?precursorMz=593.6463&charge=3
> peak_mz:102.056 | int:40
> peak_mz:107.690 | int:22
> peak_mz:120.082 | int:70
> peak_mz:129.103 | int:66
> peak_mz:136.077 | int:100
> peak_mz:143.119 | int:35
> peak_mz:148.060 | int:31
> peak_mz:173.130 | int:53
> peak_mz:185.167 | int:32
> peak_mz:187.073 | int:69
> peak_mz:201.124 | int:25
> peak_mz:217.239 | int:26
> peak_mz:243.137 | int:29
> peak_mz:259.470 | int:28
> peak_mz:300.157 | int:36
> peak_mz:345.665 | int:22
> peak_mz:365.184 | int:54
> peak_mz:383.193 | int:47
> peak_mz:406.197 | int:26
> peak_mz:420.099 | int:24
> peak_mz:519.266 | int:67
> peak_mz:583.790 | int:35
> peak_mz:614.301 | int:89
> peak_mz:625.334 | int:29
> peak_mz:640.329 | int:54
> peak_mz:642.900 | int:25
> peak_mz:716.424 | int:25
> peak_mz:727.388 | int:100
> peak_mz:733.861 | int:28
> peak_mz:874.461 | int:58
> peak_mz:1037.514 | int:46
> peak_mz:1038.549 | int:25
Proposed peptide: EGLTVLEYFISSHGAR - 99%
PTMs: none; Monoisotopic mass: 1777.8999 Da; Mass error: +9.6 ppm; Cleavages seen: 8 of 15; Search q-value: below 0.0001; Organism: Acididesulfobacillus acetoxydans; Order taken from the database: E1-G2, T4-V5, S11-R16
Marked peaks: 102.056: a1; 120.082: imm F; 136.077: imm Y; 173.130: TV-CO internal; 187.073: b2; 201.124: TV internal; 243.137: LE internal; 300.157: b3; 383.193: b4-H2O; 406.197: LEY internal; 519.266: y9²⁺; 583.790: y10²⁺; 614.301: y6; 640.329: y11²⁺; 727.388: y7; 874.461: y8; 1037.514: y9

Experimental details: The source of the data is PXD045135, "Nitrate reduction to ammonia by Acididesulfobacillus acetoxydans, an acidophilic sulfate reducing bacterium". The material is from Acididesulfobacillus acetoxydans. Sample conditions: strain: DSM 29876; material: cells; medium: anoxic basal medium with glycerol and yeast extract; time: mid-exponential phase; treatment: nitrate as electron acceptor (20 mM nitrate). Proteolysis was carried out with trypsin. Setup: Orbitrap Exploris 480, HCD.